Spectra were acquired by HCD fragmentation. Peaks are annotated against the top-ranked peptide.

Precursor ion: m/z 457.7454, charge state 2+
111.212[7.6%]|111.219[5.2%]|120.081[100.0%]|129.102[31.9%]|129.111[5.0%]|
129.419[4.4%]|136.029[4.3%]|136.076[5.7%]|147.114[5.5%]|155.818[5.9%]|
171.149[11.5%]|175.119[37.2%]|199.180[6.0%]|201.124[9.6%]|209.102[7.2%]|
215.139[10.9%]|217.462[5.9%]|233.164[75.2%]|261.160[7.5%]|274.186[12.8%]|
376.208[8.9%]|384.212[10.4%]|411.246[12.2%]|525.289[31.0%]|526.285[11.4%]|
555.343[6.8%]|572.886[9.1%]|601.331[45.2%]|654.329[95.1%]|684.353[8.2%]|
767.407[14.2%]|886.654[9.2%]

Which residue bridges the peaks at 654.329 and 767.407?
The gap comes to 113.078. The residue that fits is leucine or isoleucine (L/I), residue mass 113.084.

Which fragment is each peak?
120.081: imm F, 654.329: y5, 233.164: a2, 175.119: y1, 525.289: y4, 767.407: y6, 274.186: y2, 411.246: y3, 384.212: y6^2, 261.160: b2

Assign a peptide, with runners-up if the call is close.
FLENHVR (99%)

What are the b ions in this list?
b2.

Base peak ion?
The ion observed at m/z 120.081 is imm F. It represents the immonium ion of phenylalanine.

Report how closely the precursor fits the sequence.
Calculated m/z: 457.7458; error: -0.8 ppm.